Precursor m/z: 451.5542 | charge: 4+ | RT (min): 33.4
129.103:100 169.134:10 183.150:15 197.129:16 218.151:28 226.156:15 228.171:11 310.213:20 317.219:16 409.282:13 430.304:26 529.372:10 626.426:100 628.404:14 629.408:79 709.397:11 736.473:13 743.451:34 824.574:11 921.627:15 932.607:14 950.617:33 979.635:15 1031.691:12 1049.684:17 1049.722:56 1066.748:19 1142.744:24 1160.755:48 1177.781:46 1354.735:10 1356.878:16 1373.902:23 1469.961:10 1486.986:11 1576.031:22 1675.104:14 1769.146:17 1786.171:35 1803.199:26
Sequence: KVLGKGKLPKQPVIVKA (0.99)
Formula: C85H155N23O19; Calculated monoisotopic mass: 1802.1870 Da; Precursor error: +0.4 ppm; From protein: Large ribosomal subunit protein uL15 (RPL27A, P46776); Protein positions: 110-126
Identified fragments: {"internal PV-28": 169.134, "internal PV": 197.129, "y2": 218.151, "internal PK": 226.156, "b2": 228.171, "internal PVI": 310.213, "y3": 317.219, "internal PVIV": 409.282, "y4": 430.304, "y5": 529.372, "y6": 626.426, "b12-17^2+": 629.408, "b8": 824.574, "b9": 921.627, "y9": 979.635, "b10": 1049.722, "b11-17": 1160.755, "b11": 1177.781, "b13-17": 1356.878, "b13": 1373.902, "b14-17": 1469.961, "b14": 1486.986, "y15": 1576.031, "y16": 1675.104, "precursor": 1803.199}

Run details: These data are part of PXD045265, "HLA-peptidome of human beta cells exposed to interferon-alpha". The sample was prepared from Homo sapiens. Experimental condition: strain: ECN90 beta-cell line; material: pancreatic beta cells; treatment: interferon-alpha; fraction: odd HPLC fractions pool. Protease: none. MS used: Q Exactive HF.